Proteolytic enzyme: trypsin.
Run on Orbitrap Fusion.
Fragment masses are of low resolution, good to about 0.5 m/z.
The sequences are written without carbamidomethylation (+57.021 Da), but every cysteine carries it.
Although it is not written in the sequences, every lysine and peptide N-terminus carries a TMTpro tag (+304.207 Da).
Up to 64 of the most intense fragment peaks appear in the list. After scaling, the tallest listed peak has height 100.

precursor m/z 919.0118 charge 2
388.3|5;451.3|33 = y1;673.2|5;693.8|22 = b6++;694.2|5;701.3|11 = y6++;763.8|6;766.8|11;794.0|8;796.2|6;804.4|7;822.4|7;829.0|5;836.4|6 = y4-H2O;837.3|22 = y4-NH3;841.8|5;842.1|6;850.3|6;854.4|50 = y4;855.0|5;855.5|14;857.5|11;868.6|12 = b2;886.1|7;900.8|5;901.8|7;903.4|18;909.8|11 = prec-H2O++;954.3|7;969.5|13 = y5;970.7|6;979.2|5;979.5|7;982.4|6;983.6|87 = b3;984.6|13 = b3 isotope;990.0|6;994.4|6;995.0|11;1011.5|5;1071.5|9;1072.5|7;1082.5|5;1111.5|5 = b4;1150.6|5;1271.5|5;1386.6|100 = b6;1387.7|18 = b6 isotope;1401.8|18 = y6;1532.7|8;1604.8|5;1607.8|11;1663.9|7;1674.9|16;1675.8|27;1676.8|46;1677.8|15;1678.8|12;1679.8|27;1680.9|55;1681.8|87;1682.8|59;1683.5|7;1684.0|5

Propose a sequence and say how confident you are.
{"MKDQCDK": "confident"}

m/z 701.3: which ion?
m/z 701.3 is assigned as y6++, that is, the last 6 residues (KDQCDK), charge 2+.

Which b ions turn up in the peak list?
b2, b3, b4 and b6.

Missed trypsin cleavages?
1, after K2.

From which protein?
Clusterin (CLU, A0A5F7ZJ02), residues 338 to 344.